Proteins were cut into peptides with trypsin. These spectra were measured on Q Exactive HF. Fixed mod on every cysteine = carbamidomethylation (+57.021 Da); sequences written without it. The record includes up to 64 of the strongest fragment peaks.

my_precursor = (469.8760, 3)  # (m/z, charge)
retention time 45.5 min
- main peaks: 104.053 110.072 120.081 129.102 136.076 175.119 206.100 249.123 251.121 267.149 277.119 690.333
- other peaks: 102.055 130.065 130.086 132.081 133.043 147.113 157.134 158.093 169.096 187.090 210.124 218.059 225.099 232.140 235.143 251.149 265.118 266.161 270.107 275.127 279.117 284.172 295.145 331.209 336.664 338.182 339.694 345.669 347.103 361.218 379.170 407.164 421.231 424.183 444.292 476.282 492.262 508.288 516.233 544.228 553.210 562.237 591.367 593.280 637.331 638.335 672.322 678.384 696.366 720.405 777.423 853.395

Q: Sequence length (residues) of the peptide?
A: Its length is 11 residues.

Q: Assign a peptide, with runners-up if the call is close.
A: MFFEYPGDHHK
Assignment confidence: firm, 99%
Could also be: none found

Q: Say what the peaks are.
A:
* 102.055 = imm(E)
* 104.053 = imm(M)
* 110.072 = imm(H)
* 120.081 = imm(F)
* 129.102 = y1-H2O
* 130.086 = y1-NH3
* 136.076 = imm(Y)
* 147.113 = y1
* 249.123 = int(FE-CO)
* 251.121 = a2
* 266.161 = y2-H2O
* 267.149 = y2-NH3
* 270.107 = int(PGD)
* 275.127 = int(HH)
* 277.119 = int(FE)
* 279.117 = b2
* 284.172 = y2
* 295.145 = int(FF)
* 336.664 = y6-H2O++
* 345.669 = y6++
* 407.164 = int(PGDH)
* 421.231 = y3
* 424.183 = int(FFE)
* 544.228 = int(PGDHH)
* 593.280 = y5
* 672.322 = y6-H2O
* 690.333 = y6
* 853.395 = y7

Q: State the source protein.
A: Uncharacterized protein (DPMN_163179, A0A9D4ERL0), residues 586 to 596.

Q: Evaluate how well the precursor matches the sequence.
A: That is an error of -1.1 ppm, since the calculated m/z is 469.8765.

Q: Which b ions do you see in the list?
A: b2.

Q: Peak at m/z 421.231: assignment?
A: The peak at m/z 421.231 is y3: the last 3 residues (HHK), charge 1+.